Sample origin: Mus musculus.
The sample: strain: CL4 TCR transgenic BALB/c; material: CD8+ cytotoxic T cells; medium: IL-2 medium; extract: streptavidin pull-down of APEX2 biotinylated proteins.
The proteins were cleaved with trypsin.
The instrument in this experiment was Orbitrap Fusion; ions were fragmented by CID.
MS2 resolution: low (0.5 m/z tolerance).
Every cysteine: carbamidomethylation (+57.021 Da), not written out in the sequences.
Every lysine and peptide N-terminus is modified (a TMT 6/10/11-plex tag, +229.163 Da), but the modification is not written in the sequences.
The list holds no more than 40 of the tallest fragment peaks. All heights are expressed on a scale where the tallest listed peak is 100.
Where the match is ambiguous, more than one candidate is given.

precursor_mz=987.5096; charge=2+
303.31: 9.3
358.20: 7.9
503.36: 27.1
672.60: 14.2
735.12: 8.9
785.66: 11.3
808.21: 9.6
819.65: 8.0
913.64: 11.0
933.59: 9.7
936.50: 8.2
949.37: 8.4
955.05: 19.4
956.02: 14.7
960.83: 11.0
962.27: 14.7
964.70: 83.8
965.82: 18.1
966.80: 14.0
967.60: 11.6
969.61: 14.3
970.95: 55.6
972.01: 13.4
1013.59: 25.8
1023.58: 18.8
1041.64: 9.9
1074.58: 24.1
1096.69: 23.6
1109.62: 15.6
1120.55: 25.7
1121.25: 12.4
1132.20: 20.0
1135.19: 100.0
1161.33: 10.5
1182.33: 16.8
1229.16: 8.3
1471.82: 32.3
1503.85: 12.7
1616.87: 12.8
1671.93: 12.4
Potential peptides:
#1 QISNLQQSIS[+27.9949]DAEQR (uncertain)
#2 QISNLQQS[+27.9949]ISDAEQR (uncertain)
The site of the modification is ambiguous.
Source protein: Keratin, type II cytoskeletal 1 (KRT1, P04264); Residues: 418-432; Species: Homo sapiens; Neutral mass: 1973.005 Da
Peak assignments (top candidate): y2 = 303.31; b1 = 358.20; y4 = 503.36; b4 = 672.60; b5 = 785.66; b6 = 913.64; y8 = 933.59; b7-H2O = 1023.58; b7 = 1041.64; b11 = 1471.82; y13 = 1503.85; y14 = 1616.87; b13 = 1671.93